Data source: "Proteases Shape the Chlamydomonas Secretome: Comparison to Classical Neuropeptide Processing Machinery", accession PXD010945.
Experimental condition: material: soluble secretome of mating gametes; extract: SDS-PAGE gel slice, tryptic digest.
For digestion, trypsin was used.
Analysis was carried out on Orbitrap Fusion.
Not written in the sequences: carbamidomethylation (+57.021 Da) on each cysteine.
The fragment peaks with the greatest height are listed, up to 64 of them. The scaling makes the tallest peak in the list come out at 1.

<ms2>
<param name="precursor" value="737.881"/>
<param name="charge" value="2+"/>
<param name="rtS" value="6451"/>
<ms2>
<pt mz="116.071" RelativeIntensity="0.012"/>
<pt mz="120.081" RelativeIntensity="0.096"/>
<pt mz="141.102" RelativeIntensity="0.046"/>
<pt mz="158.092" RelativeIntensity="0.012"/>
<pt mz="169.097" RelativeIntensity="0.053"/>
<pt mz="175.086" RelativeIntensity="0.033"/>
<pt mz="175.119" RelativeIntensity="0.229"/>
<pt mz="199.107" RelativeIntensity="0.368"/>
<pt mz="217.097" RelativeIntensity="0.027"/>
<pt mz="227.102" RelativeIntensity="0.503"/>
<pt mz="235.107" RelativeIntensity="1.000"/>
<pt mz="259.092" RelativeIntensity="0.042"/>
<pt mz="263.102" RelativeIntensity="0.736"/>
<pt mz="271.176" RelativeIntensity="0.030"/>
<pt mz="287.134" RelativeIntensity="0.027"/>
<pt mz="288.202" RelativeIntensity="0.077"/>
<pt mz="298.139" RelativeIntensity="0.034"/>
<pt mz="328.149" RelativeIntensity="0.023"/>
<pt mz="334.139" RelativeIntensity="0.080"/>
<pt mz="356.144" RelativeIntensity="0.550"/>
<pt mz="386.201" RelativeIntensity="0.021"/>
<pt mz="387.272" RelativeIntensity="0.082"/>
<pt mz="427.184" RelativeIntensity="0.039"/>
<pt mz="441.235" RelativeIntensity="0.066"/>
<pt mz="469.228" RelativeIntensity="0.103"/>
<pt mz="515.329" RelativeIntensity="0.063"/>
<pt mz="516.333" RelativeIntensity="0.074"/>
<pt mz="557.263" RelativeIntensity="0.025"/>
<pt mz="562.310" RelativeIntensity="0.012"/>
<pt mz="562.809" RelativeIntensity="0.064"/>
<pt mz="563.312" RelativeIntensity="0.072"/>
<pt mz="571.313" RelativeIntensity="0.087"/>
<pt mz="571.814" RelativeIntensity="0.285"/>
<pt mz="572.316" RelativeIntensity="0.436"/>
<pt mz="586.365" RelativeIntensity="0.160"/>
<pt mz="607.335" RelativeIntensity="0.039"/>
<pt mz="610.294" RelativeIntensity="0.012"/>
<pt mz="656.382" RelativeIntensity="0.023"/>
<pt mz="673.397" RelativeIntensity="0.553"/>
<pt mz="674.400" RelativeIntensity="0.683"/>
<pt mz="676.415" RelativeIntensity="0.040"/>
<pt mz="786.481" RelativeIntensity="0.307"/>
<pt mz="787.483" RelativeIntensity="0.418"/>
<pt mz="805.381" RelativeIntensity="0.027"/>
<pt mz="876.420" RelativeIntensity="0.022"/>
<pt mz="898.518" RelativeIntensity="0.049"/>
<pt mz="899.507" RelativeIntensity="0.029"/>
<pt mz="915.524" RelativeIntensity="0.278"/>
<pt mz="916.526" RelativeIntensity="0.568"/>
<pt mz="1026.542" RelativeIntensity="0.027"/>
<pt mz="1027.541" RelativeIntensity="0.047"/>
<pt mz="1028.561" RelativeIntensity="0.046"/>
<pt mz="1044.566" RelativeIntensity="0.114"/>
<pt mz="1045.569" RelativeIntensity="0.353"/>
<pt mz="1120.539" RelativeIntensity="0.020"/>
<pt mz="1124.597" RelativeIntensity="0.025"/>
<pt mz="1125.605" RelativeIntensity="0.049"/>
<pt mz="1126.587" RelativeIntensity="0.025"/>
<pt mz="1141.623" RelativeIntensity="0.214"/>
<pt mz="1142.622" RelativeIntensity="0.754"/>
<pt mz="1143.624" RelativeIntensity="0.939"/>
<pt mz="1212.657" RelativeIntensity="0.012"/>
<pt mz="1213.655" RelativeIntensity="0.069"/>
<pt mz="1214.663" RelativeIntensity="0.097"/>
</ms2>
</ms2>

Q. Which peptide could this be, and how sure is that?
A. DFAPEEISAQVLR - almost certain

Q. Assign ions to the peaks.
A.
120.081  Imm-F
158.092  y1-NH3
175.119  y1
235.107  a2
263.102  b2
271.176  y2-NH3
287.134  internal SAQ
288.202  y2
298.139  internal APE
334.139  b3
356.144  internal PEE
386.201  internal SAQV
387.272  y3
427.184  internal APEE
469.228  internal PEEI
515.329  y4
562.310  y10-H2O 2+
571.313  y10 2+
586.365  y5
673.397  y6
786.481  y7
915.524  y8
1027.541  y9-NH3
1044.566  y9
1124.597  y10-NH3
1141.623  y10
1212.657  y11